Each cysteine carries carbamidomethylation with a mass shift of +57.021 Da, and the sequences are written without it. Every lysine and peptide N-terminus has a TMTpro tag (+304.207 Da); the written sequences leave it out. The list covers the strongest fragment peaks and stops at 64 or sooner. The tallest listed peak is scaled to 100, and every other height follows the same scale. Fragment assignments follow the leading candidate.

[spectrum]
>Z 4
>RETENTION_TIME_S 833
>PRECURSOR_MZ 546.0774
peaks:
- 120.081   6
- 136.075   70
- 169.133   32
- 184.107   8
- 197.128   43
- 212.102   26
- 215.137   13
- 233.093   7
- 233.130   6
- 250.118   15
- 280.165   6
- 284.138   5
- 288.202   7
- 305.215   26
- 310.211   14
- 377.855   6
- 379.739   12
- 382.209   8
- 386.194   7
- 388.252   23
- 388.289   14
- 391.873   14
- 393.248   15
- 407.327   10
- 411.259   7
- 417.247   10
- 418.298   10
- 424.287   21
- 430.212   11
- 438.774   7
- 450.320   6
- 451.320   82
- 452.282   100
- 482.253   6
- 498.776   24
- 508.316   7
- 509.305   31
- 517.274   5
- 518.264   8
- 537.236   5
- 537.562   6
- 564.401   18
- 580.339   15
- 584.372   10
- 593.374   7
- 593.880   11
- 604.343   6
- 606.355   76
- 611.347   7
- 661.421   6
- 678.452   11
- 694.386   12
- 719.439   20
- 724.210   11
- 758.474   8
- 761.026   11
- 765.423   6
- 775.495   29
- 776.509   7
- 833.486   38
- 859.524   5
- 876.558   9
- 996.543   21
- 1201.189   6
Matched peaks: 451.320 y(1) +K, 564.401 y(2) +L, 678.452 y(3) +N, 775.495 y(4) +P, 388.252 y(4)++, 438.774 y(5)++ +T, 593.374 y(8)++ +PVL, 452.282 b(1) +F, 606.355 b(3) +PG, 719.439 b(4) +I, 833.486 b(5) +N, 996.543 b(6) +Y, 661.421 y(3)-NH3, 758.474 y(4)-NH3, 379.739 y(4)-NH3++, 859.524 y(5)-NH3, 584.372 y(8)-H2O++, 424.287 a(1), 169.133 int PV-CO, 184.107 int PN-CO, 197.128 int PV, 212.102 int PN, 215.137 int LT, 310.211 int PVL, 382.209 int PGIN, 411.259 int PVLT, 120.081 F immonium, 136.075 Y immonium, 305.215 whole tag, 593.880 y(8)++ isotope
What it could be:
* FPGINYPVLTPNLK	secure
PTMs: only the fixed ones
Share of listed intensity explained: 69%
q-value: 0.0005
From protein: Hydroxymethylglutaryl-CoA lyase, mitochondrial (HMGCL, P35914)
Species: Homo sapiens
Precursor neutral mass: 2180.280 Da

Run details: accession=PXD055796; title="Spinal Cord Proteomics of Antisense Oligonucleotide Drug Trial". Origin (species): Homo sapiens. Recorded for this sample: run type: fraction series; material: spinal cord tissue; extract: high-pH reversed-phase peptide fraction; fraction: 49. The proteins were cleaved with trypsin. The mass spectrometer used was Orbitrap Astral, with HCD as the fragmentation method.